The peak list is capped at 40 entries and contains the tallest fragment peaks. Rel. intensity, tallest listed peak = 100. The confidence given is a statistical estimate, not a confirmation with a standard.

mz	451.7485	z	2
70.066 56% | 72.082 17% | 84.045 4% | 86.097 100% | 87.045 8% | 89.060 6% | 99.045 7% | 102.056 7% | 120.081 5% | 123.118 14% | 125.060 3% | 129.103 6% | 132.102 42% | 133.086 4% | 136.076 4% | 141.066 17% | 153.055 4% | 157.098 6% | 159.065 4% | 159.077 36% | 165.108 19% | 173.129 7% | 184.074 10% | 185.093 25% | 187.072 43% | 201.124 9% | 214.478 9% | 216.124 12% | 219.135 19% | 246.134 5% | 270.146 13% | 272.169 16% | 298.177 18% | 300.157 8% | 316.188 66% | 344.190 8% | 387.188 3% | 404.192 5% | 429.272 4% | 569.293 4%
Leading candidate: GELSSLPSL (confident)
Formula: C39H67N9O15 | Monoisotopic mass: 901.4757 Da | Precursor mass error: +7.5 ppm | Intensity explained: 69% | Bonds covered: 7 of 8 | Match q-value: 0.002 | Species: Homo sapiens | Measured neutral mass: 901.482 Da | Stretches of unproven order: G1-E2
Matched peaks: 70.07 is immonium P; 84.05 is immonium E-H2O; 86.10 is immonium L/I; 102.06 is immonium E; 132.10 is y1; 157.10 is internal PS-CO; 159.08 is a2; 185.09 is internal PS; 187.07 is b2; 201.12 is y2-H2O; 219.14 is y2; 298.18 is y3-H2O; 300.16 is b3; 316.19 is y3; 387.19 is b4; 429.27 is y4; 569.29 is b6-H2O

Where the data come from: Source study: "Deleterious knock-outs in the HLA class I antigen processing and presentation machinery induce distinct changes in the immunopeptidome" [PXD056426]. The sample was obtained from Homo sapiens. Sample details: strain: HAP1; material: cultured cells; extract: HLA class I immunopeptides (W6/32 immunoprecipitation). The samples were not digested with a protease. Mass spectrometer: Q Exactive HF. Fragmentation method: HCD.